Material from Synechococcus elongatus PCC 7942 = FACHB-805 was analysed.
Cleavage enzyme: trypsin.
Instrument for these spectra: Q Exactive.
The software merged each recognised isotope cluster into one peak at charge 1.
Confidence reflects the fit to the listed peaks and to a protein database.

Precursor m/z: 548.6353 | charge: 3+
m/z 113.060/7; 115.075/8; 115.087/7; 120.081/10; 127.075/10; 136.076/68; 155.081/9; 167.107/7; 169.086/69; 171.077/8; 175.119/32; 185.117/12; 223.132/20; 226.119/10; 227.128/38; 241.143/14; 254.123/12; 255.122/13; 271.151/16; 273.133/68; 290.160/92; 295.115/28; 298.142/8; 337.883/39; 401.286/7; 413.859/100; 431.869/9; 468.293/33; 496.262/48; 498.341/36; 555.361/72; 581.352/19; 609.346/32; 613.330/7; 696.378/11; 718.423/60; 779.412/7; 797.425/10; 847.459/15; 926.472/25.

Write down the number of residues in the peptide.
It contains 14 residues.

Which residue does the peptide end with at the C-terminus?
Residue: arginine (R).

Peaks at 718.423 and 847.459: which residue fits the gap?
Gap: 129.036 | Match: glutamate (E) | Residue mass: 129.043

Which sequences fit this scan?
1) NRPQISTEYGPLLR, confident

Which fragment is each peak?
127.075 b2-H2O++, 136.076 imm Y, 155.081 int GP, 175.119 y1, 226.119 int PQ, 254.123 b2-NH3, 271.151 b2, 401.286 y3, 496.262 b4, 498.341 y4, 555.361 y5, 581.352 a5, 609.346 b5, 696.378 b6, 718.423 y6, 779.412 b7-H2O, 797.425 b7, 847.459 y7, 926.472 b8

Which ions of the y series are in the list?
y1, y3, y4, y5, y6 and y7.

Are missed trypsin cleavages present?
No.

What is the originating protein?
ATPase (Synpcc7942_0622, Q31QL5), residues 439 to 452; the same sequence is also encoded elsewhere (other genes: 1).